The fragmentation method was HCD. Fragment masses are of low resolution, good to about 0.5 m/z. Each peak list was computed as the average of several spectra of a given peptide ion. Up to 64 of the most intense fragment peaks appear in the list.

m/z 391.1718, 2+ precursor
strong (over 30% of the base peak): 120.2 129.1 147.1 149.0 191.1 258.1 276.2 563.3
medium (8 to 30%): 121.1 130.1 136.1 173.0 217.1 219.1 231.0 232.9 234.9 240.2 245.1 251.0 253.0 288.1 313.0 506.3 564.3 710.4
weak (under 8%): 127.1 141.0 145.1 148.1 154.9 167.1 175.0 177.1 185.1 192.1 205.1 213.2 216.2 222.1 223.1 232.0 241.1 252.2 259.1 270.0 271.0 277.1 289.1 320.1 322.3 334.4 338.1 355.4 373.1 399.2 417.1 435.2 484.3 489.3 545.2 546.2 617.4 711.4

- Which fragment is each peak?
  imm(F) (120.2), y1-H2O (129.1), y1 (147.1), a2 (191.1), b2 (219.1), b3-H2O (258.1), y2 or b3 (276.2), y4 (506.3), y5-H2O (545.2), y5 (563.3), y5 M+1 (564.3), y6 (710.4), y6 M+1 (711.4)

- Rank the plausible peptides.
  AFGDDEK [98%]